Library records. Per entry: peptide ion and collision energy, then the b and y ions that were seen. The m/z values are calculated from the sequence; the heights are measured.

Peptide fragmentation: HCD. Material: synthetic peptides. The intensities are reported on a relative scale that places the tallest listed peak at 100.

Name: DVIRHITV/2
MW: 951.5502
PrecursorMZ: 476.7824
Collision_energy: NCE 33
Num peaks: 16
110.071 4 immonium H
118.086 6 y1
215.103 9 b2
219.134 28 y2
311.177 15 b5++
367.719 8 b6++
369.735 2 y6++
418.243 10 b7++
419.269 1 y7++
469.277 2 y4
484.288 26 b4
621.347 100 b5
625.378 10 y5
734.431 19 b6
738.462 20 y6
835.478 2 b7

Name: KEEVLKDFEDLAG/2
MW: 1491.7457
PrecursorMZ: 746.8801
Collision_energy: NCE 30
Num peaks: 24
147.076 21 y2
258.145 14 b2
260.160 9 y3
375.187 2 y4
387.187 16 b3
421.735 4 b7++
486.256 31 b4
495.269 4 b8++
559.790 28 b9++
599.340 58 b5
617.304 100 b10++
673.846 50 b11++
709.364 34 b12++
727.435 16 b6
842.462 14 b7
894.420 12 y8
989.530 7 b8
1007.504 8 y9
1106.573 5 y10
1118.573 15 b9
1233.600 19 b10
1235.615 7 y11
1346.684 6 b11
1364.658 5 y12

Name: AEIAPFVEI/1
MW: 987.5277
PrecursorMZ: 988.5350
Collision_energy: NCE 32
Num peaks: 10
201.087 86 b2
261.145 14 y2
314.171 100 b3
360.213 28 y3
385.208 31 b4
482.261 11 b5
507.281 4 y4
604.334 91 y5
675.371 12 y6
728.398 6 b7

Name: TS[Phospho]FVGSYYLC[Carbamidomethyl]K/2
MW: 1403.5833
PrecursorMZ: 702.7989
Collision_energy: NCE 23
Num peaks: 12
147.113 7 y1
269.053 8 b2
307.143 16 y2
416.122 3 b3
420.228 9 y3
515.190 15 b4
583.291 11 y4
746.354 14 y5
833.386 13 y6
890.408 100 y7
989.476 35 y8
1136.544 11 y9

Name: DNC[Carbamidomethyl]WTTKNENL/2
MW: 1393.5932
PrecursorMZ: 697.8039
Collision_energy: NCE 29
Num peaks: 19
132.102 12 y1
230.077 47 b2
246.145 30 y2
375.187 3 y3
390.108 100 b3
489.230 7 y4
575.235 14 b9++
576.187 10 b4
583.269 5 y9++
617.325 22 y5
677.235 9 b5
718.373 36 y6
778.282 4 b6
819.421 64 y7
1005.500 38 y8
1020.420 11 b8
1149.463 26 b9
1165.531 7 y9
1263.506 4 b10

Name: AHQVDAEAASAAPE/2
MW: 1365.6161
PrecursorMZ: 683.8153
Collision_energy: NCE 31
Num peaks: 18
148.060 3 y1
209.103 2 b2
245.113 100 y2
316.150 6 y3
337.162 3 b3
411.691 8 b8++
436.230 3 b4
447.209 5 b9++
490.725 3 b10++
526.244 1 b11++
551.257 2 b5
622.294 3 b6
751.337 9 b7
822.374 10 b8
893.411 11 b9
980.443 5 b10
1051.480 6 b11
1122.517 25 b12